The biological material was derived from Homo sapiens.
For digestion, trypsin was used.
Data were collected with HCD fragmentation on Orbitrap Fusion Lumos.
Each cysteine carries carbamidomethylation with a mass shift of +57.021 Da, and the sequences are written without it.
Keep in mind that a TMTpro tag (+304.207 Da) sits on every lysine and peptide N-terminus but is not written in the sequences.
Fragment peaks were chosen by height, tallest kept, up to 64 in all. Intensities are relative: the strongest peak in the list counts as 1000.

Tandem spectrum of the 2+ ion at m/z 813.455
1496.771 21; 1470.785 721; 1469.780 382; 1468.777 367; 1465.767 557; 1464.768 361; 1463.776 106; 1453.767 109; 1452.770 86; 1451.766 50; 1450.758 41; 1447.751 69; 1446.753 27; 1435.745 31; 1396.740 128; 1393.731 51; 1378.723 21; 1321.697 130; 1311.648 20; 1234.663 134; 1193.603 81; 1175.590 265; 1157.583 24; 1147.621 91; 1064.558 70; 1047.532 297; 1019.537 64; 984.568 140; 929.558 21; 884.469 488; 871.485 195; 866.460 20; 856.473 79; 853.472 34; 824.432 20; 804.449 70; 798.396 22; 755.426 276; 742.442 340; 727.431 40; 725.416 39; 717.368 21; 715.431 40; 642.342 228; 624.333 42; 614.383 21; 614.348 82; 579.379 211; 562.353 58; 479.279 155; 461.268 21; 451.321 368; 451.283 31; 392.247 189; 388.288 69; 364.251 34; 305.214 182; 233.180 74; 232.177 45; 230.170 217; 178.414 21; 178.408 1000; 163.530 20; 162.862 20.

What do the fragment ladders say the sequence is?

A neutral mass of 1624.895 Da follows from the precursor at m/z 813.455 with charge 2+.

For the y series, read from the C-terminus and start from water plus a proton (19.018):
y1 451.321: +432.303 = K(+304.21)
y2 579.379: +128.058 = Q
y3 742.442: +163.063 = Y
y4 871.485: +129.043 = E
y5 984.568: +113.083 = L/I
y7 1234.663: +250.095 = a mass that would fit S + Y
Subtracting the last y ion from MH+: 391.24 = S with the terminal +304.21

b series | from N-terminus | start H+ (1.007):
b1 392.247: +391.240 = S with the terminal +304.21
b2 479.279: +87.032 = S
b3 642.342: +163.063 = Y
b4 755.426: +113.084 = L/I
b5 884.469: +129.043 = E
b6 1047.532: +163.063 = Y
b7 1175.590: +128.058 = Q
Spacing between the final b ion and MH+ minus water: 432.30 = K(+304.21)

The match is SSYLEYQK (calculated mass 1624.896 Da). The masses do not tell L from I, so that choice is not read from the ladders.

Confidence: 0.99
Peak assignments: 305.214 = tag ion, 364.251 = a1, 392.247 = b1, 451.283 = a2, 451.321 = y1, 461.268 = b2-H2O, 479.279 = b2, 562.353 = y2-NH3, 579.379 = y2, 614.348 = a3, 624.333 = b3-H2O, 642.342 = b3, 725.416 = y3-NH3, 727.431 = a4, 742.442 = y3, 755.426 = b4, 804.449 = precursor-H2O++, 853.472 = y4-H2O, 856.473 = a5, 866.460 = b5-H2O, 871.485 = y4, 884.469 = b5, 984.568 = y5, 1019.537 = a6, 1047.532 = b6, 1157.583 = b7-H2O, 1175.590 = b7, 1234.663 = y7